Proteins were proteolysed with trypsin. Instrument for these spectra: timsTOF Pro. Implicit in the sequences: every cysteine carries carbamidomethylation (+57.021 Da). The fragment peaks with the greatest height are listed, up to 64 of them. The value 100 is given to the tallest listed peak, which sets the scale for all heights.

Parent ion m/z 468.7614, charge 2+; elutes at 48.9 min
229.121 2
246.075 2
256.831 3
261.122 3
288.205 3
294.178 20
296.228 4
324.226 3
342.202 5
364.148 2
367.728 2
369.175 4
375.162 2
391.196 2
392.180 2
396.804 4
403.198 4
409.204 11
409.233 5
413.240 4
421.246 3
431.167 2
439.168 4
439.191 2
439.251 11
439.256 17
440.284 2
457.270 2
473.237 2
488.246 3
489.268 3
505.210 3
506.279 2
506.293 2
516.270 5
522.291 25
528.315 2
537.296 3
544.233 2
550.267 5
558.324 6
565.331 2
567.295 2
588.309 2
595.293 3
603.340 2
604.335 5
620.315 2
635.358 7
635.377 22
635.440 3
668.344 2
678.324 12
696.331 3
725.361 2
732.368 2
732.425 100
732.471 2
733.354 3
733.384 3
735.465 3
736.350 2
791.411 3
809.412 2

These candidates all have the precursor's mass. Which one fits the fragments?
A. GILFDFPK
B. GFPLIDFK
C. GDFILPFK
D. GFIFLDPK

GFPLIDFK, candidate B. Ion matches (b and y): 0 for A, 6 for B, 1 for C and 1 for D.

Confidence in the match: 0.99
Marked peaks: {"294.178": "y2", "409.204": "y3", "522.291": "y4", "635.377": "y5", "732.425": "y6", "528.315": "b5", "391.196": "y3-H2O", "392.180": "y3-NH3", "324.226": "int(PLI)", "342.202": "int(LID)", "439.251": "int(PLID)", "489.268": "int(LIDF)"}